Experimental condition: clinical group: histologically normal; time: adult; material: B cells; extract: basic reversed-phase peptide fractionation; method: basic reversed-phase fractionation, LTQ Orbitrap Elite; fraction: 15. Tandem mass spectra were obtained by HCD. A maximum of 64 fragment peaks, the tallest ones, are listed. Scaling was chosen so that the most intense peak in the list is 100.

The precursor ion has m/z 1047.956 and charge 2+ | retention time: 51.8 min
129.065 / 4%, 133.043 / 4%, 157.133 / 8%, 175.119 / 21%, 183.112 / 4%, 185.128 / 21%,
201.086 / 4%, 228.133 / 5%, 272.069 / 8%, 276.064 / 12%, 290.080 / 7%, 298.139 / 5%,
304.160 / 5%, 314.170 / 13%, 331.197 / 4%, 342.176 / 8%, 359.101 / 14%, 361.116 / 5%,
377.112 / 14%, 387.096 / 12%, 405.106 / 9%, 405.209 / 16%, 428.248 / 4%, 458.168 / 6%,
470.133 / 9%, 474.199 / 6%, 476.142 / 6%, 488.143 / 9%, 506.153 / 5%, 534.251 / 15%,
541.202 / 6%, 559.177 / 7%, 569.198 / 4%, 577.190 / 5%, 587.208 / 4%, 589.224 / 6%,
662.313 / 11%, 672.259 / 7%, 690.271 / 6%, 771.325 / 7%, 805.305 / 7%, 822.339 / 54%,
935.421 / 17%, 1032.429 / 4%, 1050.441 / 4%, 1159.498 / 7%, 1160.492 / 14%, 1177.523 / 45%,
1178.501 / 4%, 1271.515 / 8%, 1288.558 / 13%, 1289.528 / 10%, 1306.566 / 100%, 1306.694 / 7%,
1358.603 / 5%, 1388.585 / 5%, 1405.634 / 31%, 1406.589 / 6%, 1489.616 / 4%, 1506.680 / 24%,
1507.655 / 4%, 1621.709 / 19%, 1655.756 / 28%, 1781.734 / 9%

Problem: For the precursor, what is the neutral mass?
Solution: 2093.897 Da, from (m/z − 1.00728) × 2.

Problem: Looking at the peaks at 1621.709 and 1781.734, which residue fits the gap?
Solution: The gap comes to 160.025. The residue that fits is cysteine (C) with carbamidomethylation, residue mass 160.031.

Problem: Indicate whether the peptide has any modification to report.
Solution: Yes, it carries carbamidomethylation on C4 and carbamidomethylation on C12.

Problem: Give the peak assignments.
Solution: 175.119 y1 +R, 304.160 y2 +E, 405.209 y3 +T, 534.251 y4 +E, 662.313 y5 +Q, 822.339 y6 +C[Carbamidomethyl], 935.421 y7 +I, 1177.523 y9 +QN, 1306.566 y10 +E, 1405.634 y11 +V, 1506.680 y12 +T, 1621.709 y13 +D, 1781.734 y14 +C[Carbamidomethyl], 185.128 b2 +LA, 314.170 b3 +E, 474.199 b4 +C[Carbamidomethyl], 589.224 b5 +D, 690.271 b6 +T, 1160.492 b10, 805.305 y6-17, 1288.558 y10-18, 1289.528 y10-17, 672.259 b6-18, 771.325 b7-18, 157.133 a2, 201.086 internal AE, 228.133 internal NI, 272.069 internal EC[Carbamidomethyl]-18, 276.064 internal C[Carbamidomethyl]D, 290.080 internal EC[Carbamidomethyl], 359.101 internal C[Carbamidomethyl]DT-18, 361.116 internal AEC[Carbamidomethyl], 377.112 internal C[Carbamidomethyl]DT, 387.096 internal EC[Carbamidomethyl]D-18, 405.106 internal EC[Carbamidomethyl]D, 476.142 internal AEC[Carbamidomethyl]D, 506.153 internal EC[Carbamidomethyl]DT, 133.043 Imm-C(cam)

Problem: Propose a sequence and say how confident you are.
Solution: {"LAEC[Carbamidomethyl]DTVEQNIC[Carbamidomethyl]QETER": "99%"}

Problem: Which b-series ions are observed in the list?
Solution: b2, b3, b4, b5, b6 and b10.

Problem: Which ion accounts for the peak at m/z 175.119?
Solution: The peak at m/z 175.119 is the ion y1, which here means the last residue (R), charge 1+.